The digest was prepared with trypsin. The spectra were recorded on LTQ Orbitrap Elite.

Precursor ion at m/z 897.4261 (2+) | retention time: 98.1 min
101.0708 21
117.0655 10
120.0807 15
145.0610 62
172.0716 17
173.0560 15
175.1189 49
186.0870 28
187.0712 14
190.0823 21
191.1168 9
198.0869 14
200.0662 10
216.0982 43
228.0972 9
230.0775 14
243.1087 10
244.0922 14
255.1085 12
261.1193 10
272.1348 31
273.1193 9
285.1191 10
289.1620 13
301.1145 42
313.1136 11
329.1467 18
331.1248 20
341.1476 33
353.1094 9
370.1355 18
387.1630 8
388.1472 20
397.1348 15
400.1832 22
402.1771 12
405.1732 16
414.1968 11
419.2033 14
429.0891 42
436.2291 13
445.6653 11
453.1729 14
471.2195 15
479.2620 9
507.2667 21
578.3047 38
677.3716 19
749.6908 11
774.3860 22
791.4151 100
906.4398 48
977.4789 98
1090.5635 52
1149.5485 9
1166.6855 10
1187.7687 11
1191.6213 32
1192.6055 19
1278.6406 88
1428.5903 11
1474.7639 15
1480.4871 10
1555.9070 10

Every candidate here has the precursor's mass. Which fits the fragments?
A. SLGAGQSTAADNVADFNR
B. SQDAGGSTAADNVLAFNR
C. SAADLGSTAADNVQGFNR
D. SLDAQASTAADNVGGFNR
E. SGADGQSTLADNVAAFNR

The answer is E. Series b and y, matched ions: 3 for A, 9 for B, 3 for C, 3 for D and 16 for E.

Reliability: confident
Peak identities: 101.0708 [Imm-Q] | 117.0655 [a2+] | 120.0807 [Imm-F] | 145.0610 [b2+] | 173.0560 [internal DG] | 175.1189 [y1+] | 186.0870 [internal GQ] | 187.0712 [internal AD] | 198.0869 [b3-H2O+] | 216.0982 [b3+] | 230.0775 [internal DN] | 244.0922 [internal GAD] | 255.1085 [internal GQS-H2O] | 272.1348 [y2-NH3+] | 273.1193 [internal GQS] | 289.1620 [y2+] | 301.1145 [internal DGQ] | 313.1136 [b4-H2O+] | 329.1467 [internal DNV] | 331.1248 [b4+] | 370.1355 [b5-H2O+] | 388.1472 [b5+] | 400.1832 [internal ADNV] | 414.1968 [internal LADN] | 419.2033 [y3-NH3+] | 436.2291 [y3+] | 507.2667 [y4+] | 578.3047 [y5+] | 677.3716 [y6+] | 774.3860 [y7-NH3+] | 791.4151 [y7+] | 906.4398 [y8+] | 977.4789 [y9+] | 1090.5635 [y10+] | 1191.6213 [y11+] | 1278.6406 [y12+]